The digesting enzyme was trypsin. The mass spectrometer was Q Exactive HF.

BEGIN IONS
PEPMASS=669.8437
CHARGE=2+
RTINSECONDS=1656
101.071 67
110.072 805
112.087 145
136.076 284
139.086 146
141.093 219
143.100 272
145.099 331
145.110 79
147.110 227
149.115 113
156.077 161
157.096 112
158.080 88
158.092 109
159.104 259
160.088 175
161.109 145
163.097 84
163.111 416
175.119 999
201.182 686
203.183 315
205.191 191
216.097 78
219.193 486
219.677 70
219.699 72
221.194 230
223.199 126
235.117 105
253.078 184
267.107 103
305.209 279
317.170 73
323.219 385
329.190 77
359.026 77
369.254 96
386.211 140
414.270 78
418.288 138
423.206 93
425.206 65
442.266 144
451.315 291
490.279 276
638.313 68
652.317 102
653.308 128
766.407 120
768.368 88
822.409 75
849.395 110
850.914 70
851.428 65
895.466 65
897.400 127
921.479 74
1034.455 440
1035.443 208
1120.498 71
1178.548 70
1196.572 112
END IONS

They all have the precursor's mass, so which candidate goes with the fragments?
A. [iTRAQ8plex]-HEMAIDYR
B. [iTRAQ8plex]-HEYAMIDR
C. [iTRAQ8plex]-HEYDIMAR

Answer: C

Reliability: 0.95
Explained peaks: 110.072 is H immonium, 112.087 is R-NH3 immonium, 136.076 is Y immonium, 158.092 is y1-NH3, 175.119 is y1, 414.270 is a1, 425.206 is b4(2+), 442.266 is b1, 490.279 is y4, 768.368 is y6, 849.395 is b4, 897.400 is y7